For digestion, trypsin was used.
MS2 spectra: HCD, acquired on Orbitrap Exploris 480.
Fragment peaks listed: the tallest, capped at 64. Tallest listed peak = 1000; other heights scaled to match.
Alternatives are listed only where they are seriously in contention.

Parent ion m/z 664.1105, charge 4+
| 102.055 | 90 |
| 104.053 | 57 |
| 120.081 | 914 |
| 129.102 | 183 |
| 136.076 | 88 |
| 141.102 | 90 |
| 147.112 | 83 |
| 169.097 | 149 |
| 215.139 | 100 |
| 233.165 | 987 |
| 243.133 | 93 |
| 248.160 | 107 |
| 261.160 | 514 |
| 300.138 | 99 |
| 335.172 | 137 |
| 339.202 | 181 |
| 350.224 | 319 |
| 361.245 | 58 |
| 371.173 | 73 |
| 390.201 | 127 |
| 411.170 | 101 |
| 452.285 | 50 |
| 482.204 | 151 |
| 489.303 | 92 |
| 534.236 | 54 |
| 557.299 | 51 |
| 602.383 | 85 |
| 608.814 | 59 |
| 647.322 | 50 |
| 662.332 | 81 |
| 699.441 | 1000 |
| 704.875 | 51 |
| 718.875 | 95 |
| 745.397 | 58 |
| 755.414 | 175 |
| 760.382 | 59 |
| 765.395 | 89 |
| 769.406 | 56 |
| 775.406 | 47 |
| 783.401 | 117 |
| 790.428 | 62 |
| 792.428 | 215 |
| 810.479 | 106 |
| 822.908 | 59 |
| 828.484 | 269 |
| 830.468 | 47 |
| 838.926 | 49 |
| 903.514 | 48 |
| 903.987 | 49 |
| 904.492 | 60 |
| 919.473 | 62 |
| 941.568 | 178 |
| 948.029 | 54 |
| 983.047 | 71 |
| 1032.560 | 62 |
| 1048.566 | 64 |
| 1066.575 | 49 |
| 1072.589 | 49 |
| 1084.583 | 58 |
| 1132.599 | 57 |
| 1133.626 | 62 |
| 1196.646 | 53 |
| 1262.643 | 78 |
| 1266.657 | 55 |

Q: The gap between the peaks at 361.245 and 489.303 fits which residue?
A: The residue matching the gap of 128.058 is glutamine (Q), residue mass 128.059.

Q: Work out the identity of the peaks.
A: 147.112 y1; 248.160 y2; 361.245 y3; 489.303 y4; 602.383 y5; 699.441 y6; 350.224 y6(2+); 828.484 y7; 941.568 y8; 1072.589 y9; 1262.643 y11; 745.397 y13(2+); 983.047 y17(2+); 1048.566 y18(2+); 1132.599 y20(2+); 755.414 y20(3+); 261.160 b2; 390.201 b3; 760.382 b7; 129.102 y1-18; 810.479 y7-18; 233.165 a2; 141.102 PA-28 internal; 169.097 PA internal; 215.139 IT internal; 243.133 LE internal; 300.138 PAM internal; 339.202 PLQ internal; 371.173 PAMA internal; 452.285 PLQI internal; 534.236 PAMAY internal; 647.322 PAMAYL internal; 102.055 imm E; 104.053 imm M; 120.081 imm F; 136.076 imm Y

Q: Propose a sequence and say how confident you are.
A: FLEPAMAYLKKVCSMLEPLQITK (prob. 0.99)

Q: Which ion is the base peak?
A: The signal at m/z 699.441 is annotated y6: the last 6 residues (PLQITK), charge 1+.

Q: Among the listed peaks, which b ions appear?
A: b2, b3 and b7.

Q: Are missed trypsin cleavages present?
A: 2, located after K10 and K11.